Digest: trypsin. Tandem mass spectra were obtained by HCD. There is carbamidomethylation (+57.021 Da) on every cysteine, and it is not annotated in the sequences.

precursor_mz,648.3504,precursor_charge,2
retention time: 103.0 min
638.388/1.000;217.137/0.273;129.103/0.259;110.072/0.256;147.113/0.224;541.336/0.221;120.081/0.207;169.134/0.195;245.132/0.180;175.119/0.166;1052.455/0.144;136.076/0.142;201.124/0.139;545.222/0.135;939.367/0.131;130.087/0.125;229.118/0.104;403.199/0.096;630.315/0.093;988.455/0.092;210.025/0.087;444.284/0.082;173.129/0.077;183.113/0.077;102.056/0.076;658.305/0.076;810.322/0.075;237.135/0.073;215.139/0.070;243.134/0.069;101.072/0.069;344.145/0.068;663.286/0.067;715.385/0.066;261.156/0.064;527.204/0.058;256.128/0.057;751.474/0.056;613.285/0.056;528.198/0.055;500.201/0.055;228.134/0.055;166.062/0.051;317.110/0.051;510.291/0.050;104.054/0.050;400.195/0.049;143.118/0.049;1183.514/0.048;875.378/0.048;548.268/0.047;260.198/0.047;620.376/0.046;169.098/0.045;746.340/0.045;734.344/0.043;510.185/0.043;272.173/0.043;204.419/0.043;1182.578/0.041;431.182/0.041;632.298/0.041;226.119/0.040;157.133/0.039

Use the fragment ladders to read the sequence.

The precursor at m/z 648.3504, charge 2+, has a neutral mass of 1294.686 Da.

The y series goes from the C-terminus, and its starting value is water plus a proton (19.018):
y1 147.113: +128.095 = K
y2 260.198: +113.085 = L/I
y4 444.284: +184.086 = perhaps P + S (order unknown)
y5 541.336: +97.052 = P
y6 638.388: +97.052 = P
y7 751.474: +113.086 = L/I
MH+ exceeds the last y ion by 544.22, corresponding to a gap, left open

b series, N-terminal end first, starting from the mass of a proton (1.007):
b2 229.118: +228.111 = perhaps D + L/I, or E + V, or M + P (order unknown)
b3 344.145: +115.027 = D
b4 431.182: +87.037 = S
b5 545.222: +114.040 = N
b6 658.305: +113.083 = L/I

Putting the steps together: <228.111>DSNLPP<184.086>LK. This is not a full sequence. Leu and Ile weigh the same, so both are written L.

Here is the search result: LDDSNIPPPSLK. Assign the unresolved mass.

228.111 Da is LD, whose residues add up to 228.111.
184.086 Da is PS, whose residues add up to 184.085.
The whole peptide comes to 1294.677 Da, against 1294.686 measured.

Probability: 90%
Labelled peaks: 147.113 is y1, 260.198 is y2, 444.284 is y4, 541.336 is y5, 638.388 is y6, 751.474 is y7, 229.118 is b2, 344.145 is b3, 431.182 is b4, 545.222 is b5, 658.305 is b6, 129.103 is y1-H2O, 130.087 is y1-NH3, 620.376 is y6-H2O, 528.198 is b5-NH3, 201.124 is a2, 630.315 is a6, 317.110 is internal DSN